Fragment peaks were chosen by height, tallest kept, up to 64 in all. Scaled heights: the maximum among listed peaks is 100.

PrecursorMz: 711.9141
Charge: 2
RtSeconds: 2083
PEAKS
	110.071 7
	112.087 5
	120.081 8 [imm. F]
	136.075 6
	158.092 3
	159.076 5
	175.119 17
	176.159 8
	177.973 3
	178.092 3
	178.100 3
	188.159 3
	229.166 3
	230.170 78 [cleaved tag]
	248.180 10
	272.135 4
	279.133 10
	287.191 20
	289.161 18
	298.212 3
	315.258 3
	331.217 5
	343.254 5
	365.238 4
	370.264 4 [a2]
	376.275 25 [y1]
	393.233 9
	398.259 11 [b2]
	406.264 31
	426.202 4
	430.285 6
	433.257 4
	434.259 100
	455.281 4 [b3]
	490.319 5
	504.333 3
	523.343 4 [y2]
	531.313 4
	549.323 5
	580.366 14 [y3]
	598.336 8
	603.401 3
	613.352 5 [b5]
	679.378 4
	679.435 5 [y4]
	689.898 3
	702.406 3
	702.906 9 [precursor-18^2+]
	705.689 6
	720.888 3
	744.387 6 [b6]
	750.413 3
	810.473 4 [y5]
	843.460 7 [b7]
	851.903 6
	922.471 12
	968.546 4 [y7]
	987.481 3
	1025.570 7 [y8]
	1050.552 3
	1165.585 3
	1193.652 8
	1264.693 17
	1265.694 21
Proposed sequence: [TMT6plex]-PAGGTMVGFK[TMT6plex] [99%]
Calculated mass: 1421.8107 Da
Precursor mass error: +2.1 ppm
Intensity explained: 31%
Bond coverage: 7 of 9
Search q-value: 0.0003
Order not shown by the fragments: P1-A2, G4-T5

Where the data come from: Sample origin: Oceanidesulfovibrio marinus. A sulfate-reducing bacterium isolated from deep-sea cold seep sediment was grown in sulfate-reducing medium with different added sulfur sources (sulfate, thiosulfate, sulfite, sulfide) or incubated in situ at a cold seep versus the laboratory, and its proteome was compared by TMT-labelled quantitative proteomics. The runs are high-pH reverse-phase fractions of a pooled TMT-labelled peptide mixture. Sample details: run type: fraction series; strain: CS1; material: cells. Digest: trypsin. The mass spectrometer used was Q Exactive Plus, with HCD as the fragmentation method.